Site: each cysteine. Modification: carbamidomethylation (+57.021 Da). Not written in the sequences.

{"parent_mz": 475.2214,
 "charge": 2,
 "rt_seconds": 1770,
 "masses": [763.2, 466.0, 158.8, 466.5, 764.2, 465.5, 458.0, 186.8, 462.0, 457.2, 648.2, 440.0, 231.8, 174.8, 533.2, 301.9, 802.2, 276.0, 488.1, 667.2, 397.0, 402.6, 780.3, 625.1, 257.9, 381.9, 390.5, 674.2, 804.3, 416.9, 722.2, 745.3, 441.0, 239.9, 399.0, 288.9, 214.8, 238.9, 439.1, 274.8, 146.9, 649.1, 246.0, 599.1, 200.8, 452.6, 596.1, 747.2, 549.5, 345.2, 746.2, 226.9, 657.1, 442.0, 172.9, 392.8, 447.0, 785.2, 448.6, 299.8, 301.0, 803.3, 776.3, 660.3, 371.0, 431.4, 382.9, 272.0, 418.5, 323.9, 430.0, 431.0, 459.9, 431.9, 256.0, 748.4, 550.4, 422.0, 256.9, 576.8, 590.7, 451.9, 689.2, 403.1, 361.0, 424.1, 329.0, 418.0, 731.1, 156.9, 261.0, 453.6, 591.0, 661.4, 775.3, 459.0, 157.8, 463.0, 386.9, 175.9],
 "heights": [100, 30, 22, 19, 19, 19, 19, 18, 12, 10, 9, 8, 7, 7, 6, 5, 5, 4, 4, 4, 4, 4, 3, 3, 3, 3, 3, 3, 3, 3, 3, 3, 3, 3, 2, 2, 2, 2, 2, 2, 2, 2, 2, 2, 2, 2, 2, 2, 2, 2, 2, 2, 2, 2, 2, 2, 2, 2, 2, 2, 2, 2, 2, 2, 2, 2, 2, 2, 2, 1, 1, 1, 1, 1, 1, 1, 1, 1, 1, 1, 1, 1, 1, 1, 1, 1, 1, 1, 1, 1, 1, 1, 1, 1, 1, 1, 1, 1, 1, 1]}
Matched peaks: 276.0 = y2 +TR; 462.0 = y3 +W; 533.2 = y4 +A; 648.2 = y5 +D; 763.2 = y6 +D; 186.8 = b2 +SV; 301.9 = b3 +D; 416.9 = b4 +D; 488.1 = b5 +A; 674.2 = b6 +W; 399.0 = b4-H2O; 747.2 = a7; 466.0 = parent-H2O²⁺; 463.0 = y3 13C; 649.1 = y5 13C; 764.2 = y6 13C
Proposed sequence: SVDDAWTR (99%)
Mods: none
Formula: C40H60N12O15
Error: -2.0 ppm
Intensity explained: 46%

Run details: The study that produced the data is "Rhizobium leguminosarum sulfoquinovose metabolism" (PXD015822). In terms of species, the sample is from Rhizobium cf. leguminosarum. The study examines how Rhizobium leguminosarum metabolises sulfoquinovose by comparing whole-cell proteomes of cultures grown with and without sulfoquinovose. Five biological replicates per growth condition were analysed by label-free quantification. Peptides were generated by digestion with trypsin. The instrument was LTQ Orbitrap Elite, and the fragmentation method was CID. Expect fragment mass errors of up to 0.5 m/z.